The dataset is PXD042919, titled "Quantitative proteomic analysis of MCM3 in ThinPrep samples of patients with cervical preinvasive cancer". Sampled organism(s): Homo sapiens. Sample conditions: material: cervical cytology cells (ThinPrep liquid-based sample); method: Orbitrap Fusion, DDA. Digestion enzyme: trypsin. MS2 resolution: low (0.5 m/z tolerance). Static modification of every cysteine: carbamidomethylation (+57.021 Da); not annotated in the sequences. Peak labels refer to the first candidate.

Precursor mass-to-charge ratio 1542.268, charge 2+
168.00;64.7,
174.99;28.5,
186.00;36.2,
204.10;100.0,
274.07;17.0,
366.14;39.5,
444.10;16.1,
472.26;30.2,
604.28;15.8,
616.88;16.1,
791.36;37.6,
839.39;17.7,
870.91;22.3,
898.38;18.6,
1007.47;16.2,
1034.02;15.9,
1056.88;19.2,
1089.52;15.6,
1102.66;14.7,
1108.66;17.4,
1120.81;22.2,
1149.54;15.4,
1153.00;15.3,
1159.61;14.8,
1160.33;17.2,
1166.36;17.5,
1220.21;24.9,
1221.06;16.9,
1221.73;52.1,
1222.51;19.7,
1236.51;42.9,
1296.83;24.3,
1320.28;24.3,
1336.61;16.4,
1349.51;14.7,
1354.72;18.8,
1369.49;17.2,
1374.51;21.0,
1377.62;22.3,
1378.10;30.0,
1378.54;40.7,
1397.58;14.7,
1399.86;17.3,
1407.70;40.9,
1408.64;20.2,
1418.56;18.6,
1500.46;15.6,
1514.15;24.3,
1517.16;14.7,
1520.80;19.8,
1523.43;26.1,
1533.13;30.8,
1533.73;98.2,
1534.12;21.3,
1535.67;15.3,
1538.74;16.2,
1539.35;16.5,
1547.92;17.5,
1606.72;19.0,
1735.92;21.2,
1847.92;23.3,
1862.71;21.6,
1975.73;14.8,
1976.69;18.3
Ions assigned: y1 174.99 | a5 444.10 | b5 472.26 | y6 791.36 | y8 1007.47 | b10-H2O 1089.52 | y19 2+ or y9-H2O 1102.66 | y20 2+ 1159.61 | y10 1221.73 | b11 1236.51 | y11 1336.61 | b12 1349.51 | y24 2+ 1377.62 | y12 1407.70 | y12 isotope 1408.64 | parent-H2O 2+ 1533.13 | y13 1535.67 | y14 1606.72 | y16 1847.92 | b17 1862.71
Proposed sequence: DVDAAYMNKVELQAKADTLTDEINFLR 99%
Mods: none
Calculated monoisotopic mass: 3082.5281 Da
Cleavages seen: 13 of 26
Neutral mass: 3082.521 Da
Order not shown by the fragments: D1-D3, Y6-M7, N8-E11, T18-L19, T20-D21, E22-L26